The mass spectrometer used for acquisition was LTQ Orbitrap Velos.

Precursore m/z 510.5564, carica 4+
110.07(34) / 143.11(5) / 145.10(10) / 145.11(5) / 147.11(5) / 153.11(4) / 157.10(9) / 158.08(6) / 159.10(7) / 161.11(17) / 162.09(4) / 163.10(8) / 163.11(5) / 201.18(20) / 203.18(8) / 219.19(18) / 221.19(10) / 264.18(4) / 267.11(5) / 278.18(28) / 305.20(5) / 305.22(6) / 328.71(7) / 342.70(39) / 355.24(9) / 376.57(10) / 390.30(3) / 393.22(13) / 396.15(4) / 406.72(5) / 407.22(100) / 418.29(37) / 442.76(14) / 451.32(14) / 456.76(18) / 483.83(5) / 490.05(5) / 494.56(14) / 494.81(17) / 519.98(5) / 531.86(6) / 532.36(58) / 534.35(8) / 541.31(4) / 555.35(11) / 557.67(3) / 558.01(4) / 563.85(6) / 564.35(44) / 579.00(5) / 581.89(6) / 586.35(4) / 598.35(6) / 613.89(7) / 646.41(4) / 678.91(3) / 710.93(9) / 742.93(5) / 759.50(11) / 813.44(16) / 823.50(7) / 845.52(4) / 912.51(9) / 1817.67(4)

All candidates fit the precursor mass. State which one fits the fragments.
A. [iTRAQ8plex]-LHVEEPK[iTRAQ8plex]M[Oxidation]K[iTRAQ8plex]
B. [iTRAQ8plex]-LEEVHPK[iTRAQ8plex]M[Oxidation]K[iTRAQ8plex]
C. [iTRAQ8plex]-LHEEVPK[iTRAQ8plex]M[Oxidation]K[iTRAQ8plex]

Candidate C, [iTRAQ8plex]-LHEEVPK[iTRAQ8plex]M[Oxidation]K[iTRAQ8plex]. Matches among the b and y ions: 11 for A, 8 for B and 15 for C.

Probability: 99%
Interpreted peaks:
110.07: immonium H
267.11: internal-HE
278.18: b2^2
305.22: cleaved tag
342.70: b3^2
376.57: y4^3
390.30: a1
396.15: internal-HEE
407.22: b4^2
418.29: b1
451.32: y1
456.76: b5^2
494.56: p-CH4SO^4
494.81: p-CH4SO^4 isotope
532.36: y4-CH4SO^2
534.35: y2-CH4SO
541.31: y8^3
555.35: b2
564.35: y4^2
581.89: y5-CH4SO^2
598.35: y2
613.89: y5^2
710.93: y7-CH4SO^2
742.93: y7^2
813.44: b4
912.51: b5